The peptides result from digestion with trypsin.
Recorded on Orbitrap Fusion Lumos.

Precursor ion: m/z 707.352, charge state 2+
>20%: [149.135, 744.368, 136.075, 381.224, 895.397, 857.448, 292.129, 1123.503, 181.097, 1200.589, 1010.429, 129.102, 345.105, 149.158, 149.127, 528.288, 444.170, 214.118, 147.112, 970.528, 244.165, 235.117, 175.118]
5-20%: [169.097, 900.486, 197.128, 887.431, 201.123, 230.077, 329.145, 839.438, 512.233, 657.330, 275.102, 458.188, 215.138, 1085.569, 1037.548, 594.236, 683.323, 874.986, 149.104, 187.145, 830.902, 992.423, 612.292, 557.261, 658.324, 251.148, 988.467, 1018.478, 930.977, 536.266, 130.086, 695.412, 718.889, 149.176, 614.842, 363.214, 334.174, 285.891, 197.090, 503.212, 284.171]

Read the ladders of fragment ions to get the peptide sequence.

With m/z 707.352 and charge 2+, the precursor has a neutral mass of 1412.689 Da.

The y ions, taken from the C-terminus, build up from water plus a proton (19.018):
y1 147.112: +128.094 = K
y2 284.171: +137.059 = H
y3 381.224: +97.053 = P
y4 528.288: +147.064 = F
y5 657.330: +129.042 = E
y6 744.368: +87.038 = S
y7 857.448: +113.080 = L/I
y8 970.528: +113.080 = L/I
y9 1085.569: +115.041 = D
y10 1200.589: +115.020 = D
Taking the last y ion from MH+ leaves 213.11 = a mass that would fit G + R, or N + V

b ions, from the N-terminus, starting at a proton (1.007):
b2 214.118: +213.111 = a mass that would fit G + R, or N + V
b3 329.145: +115.027 = D
b4 444.170: +115.025 = D
b5 557.261: +113.091 = L/I

That gives [213.111]DDLLSEFPHK; these steps do not settle the rest. Read L as L or I.

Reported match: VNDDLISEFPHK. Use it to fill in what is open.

213.111 = VN (calculated 213.111)
The whole peptide comes to 1412.694 Da, against 1412.689 measured.

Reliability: secure, 99%
Identified fragments:
129.102,y1-H2O
130.086,y1-NH3
147.112,y1
197.090,b2-NH3
214.118,b2
284.171,y2
329.145,b3
345.105,int(NDD)
363.214,y3-H2O
381.224,y3
444.170,b4
458.188,int(NDDL)
528.288,y4
557.261,b5
657.330,y5
744.368,y6
839.438,y7-H2O
857.448,y7
970.528,y8
1085.569,y9
1200.589,y10